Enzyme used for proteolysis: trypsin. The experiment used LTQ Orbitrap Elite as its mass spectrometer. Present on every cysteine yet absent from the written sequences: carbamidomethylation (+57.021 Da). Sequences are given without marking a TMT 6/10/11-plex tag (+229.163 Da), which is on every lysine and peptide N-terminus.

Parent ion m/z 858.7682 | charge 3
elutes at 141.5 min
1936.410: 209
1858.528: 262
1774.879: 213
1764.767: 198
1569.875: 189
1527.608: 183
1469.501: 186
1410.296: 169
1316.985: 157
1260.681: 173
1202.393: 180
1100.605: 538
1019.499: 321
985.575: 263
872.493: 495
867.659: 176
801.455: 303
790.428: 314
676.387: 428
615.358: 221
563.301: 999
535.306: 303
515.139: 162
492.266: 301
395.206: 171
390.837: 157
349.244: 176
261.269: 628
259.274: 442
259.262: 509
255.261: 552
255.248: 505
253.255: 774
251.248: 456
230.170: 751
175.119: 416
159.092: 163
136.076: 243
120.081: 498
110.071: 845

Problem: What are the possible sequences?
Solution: DFALNNDNFGHDLASVQALQR
Confidence: 99%

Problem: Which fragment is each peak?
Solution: 110.071 = imm H | 120.081 = imm F | 175.119 = y1 | 230.170 = cleaved tag | 492.266 = b2 | 535.306 = a3 | 563.301 = b3 | 615.358 = y5 | 676.387 = b4 | 790.428 = b5 | 801.455 = y7 | 872.493 = y8 | 985.575 = y9 | 1019.499 = b7 | 1100.605 = y10

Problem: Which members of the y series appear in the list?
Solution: y1, y5, y7, y8, y9 and y10.

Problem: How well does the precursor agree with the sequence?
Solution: By calculation the m/z is 858.7681, which means an error of +0.1 ppm.